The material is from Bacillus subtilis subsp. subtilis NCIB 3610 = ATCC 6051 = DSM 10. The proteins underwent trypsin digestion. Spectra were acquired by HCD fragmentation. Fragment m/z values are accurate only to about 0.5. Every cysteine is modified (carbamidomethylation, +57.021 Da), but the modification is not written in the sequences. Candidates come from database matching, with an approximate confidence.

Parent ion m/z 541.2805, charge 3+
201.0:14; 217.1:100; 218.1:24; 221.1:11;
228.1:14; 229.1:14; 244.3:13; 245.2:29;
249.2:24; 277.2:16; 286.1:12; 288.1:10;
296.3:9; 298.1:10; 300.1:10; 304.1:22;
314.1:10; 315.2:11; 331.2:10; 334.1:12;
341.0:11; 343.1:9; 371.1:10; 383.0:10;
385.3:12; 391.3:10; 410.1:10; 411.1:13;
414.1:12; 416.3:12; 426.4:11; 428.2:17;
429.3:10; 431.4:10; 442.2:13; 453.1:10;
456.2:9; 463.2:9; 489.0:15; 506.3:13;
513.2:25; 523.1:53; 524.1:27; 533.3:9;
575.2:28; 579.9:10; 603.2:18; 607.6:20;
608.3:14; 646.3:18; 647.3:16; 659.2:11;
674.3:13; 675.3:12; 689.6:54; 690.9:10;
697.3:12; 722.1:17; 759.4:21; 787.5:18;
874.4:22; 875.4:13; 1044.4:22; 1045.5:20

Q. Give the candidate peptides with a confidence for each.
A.
1. KDPFSVLIM[Oxidation]GVDER, high

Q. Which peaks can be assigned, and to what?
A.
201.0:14 ?; 217.1:100 ?; 218.1:24 ?; 221.1:11 ?;
228.1:14 ?; 229.1:14 ?; 244.3:13 ?; 245.2:29 ?;
249.2:24 ?; 277.2:16 ?; 286.1:12 ?; 288.1:10 b5^2+ or y5^2+;
296.3:9 ?; 298.1:10 ?; 300.1:10 ?; 304.1:22 y2;
314.1:10 ?; 315.2:11 ?; 331.2:10 ?; 334.1:12 ?;
341.0:11 ?; 343.1:9 ?; 371.1:10 ?; 383.0:10 ?;
385.3:12 ?; 391.3:10 ?; 410.1:10 ?; 411.1:13 ?;
414.1:12 ?; 416.3:12 ?; 426.4:11 ?; 428.2:17 ?;
429.3:10 ?; 431.4:10 ?; 442.2:13 ?; 453.1:10 ?;
456.2:9 ?; 463.2:9 ?; 489.0:15 ?; 506.3:13 ?;
513.2:25 ?; 523.1:53 ?; 524.1:27 ?; 533.3:9 ?;
575.2:28 y5 or b5; 579.9:10 ?; 603.2:18 ?; 607.6:20 ?;
608.3:14 ?; 646.3:18 a6; 647.3:16 ?; 659.2:11 ?;
674.3:13 b6; 675.3:12 ?; 689.6:54 y12^2+; 690.9:10 ?;
697.3:12 ?; 722.1:17 y6; 759.4:21 ?; 787.5:18 ?;
874.4:22 ?; 875.4:13 ?; 1044.4:22 ?; 1045.5:20 ?

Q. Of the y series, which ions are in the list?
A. y2, y6 and y12.

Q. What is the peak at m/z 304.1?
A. The signal at m/z 304.1 corresponds to y2, namely the last 2 residues (ER), charge 1+.